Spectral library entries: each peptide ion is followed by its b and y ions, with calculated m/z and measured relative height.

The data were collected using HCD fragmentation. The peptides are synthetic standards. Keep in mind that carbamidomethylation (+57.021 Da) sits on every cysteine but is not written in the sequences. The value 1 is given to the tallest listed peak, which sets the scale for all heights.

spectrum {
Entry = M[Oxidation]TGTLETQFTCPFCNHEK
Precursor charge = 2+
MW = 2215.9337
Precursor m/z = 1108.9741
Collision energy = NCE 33
# m/z	Int.	ion
249.090	1.00	b2+
407.159	0.43	b4+
413.214	0.51	y3+
527.257	0.32	y4+
649.286	0.27	b6+
971.400	0.45	b16++
}

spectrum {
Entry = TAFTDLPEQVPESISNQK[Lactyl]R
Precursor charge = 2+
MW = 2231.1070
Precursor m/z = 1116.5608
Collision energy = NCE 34
# m/z	Int.	ion
173.092	0.06	b2+
175.119	0.08	y1+
320.160	0.05	b3+
375.235	0.03	y2+
503.294	0.06	y3+
536.235	0.08	b5+
649.319	0.06	b6+
704.369	0.11	y5+
792.405	0.03	y13++
904.485	0.09	y7+
1033.527	0.02	y8+
1130.580	1.00	y9+
1229.648	0.16	y10+
1357.707	0.10	y11+
1486.750	0.04	y12+
1583.802	0.69	y13+
1696.886	0.04	y14+
}

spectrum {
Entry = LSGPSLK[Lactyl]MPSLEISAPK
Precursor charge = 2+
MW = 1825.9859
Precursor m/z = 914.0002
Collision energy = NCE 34
# m/z	Int.	ion
147.113	0.15	y1+
201.123	0.14	b2+
244.166	0.28	y2+
258.145	0.08	b3+
315.203	0.09	y3+
355.198	0.09	b4+
402.235	0.18	y4+
442.230	0.16	b5+
515.319	0.07	y5+
555.314	0.13	b6+
644.361	0.11	y6+
785.431	0.14	y14++
886.470	0.16	b8+
941.530	1.00	y9+
1072.571	0.66	y10+
1272.687	0.51	y11+
1385.771	0.11	y12+
1472.803	0.06	y13+
}

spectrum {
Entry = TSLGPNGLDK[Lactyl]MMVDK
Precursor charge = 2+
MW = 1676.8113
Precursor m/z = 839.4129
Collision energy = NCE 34
# m/z	Int.	ion
147.113	0.37	y1+
189.087	0.48	b2+
262.140	1.00	y2+
302.171	0.05	b3+
359.193	0.07	b4+
361.208	0.49	y3+
492.249	0.53	y4+
623.289	0.40	y5+
660.320	0.46	y11++
688.831	0.12	y12++
745.373	0.05	y13++
823.405	0.56	y6+
938.432	0.74	y7+
1051.516	0.20	y8+
1108.538	0.66	y9+
1222.581	0.39	y10+
1319.633	0.49	y11+
1376.655	0.58	y12+
1489.739	0.05	y13+
}

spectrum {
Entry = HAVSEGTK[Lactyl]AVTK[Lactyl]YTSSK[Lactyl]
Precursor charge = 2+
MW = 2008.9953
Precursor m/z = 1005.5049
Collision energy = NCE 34
# m/z	Int.	ion
110.071	0.08	imm(H)
209.103	0.21	b2+
219.134	0.81	y1+
306.166	1.00	y2+
308.172	0.14	b3+
393.198	0.35	y3+
395.204	0.06	b4+
441.719	0.06	b8++
477.238	0.09	b9++
494.246	0.28	y4+
524.246	0.12	b5+
577.296	0.03	b11++
581.268	0.06	b6+
657.309	0.17	y5+
682.315	0.14	b7+
882.432	0.36	b8+
953.469	0.64	b9+
958.473	0.03	y7+
1052.537	0.62	b10+
1153.585	0.27	b11+
1353.701	0.22	b12+
1516.764	0.16	b13+
1617.812	0.05	b14+
}

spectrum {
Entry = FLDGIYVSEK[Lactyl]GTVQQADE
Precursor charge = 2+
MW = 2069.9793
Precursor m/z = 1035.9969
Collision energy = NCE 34
# m/z	Int.	ion
148.060	0.59	y1+
261.160	0.48	b2+
263.087	0.69	y2+
334.124	0.13	y3+
376.187	0.30	b3+
433.208	1.00	b4+
462.183	0.33	y4+
546.292	0.33	b5+
590.242	0.22	y5+
709.356	0.30	b6+
}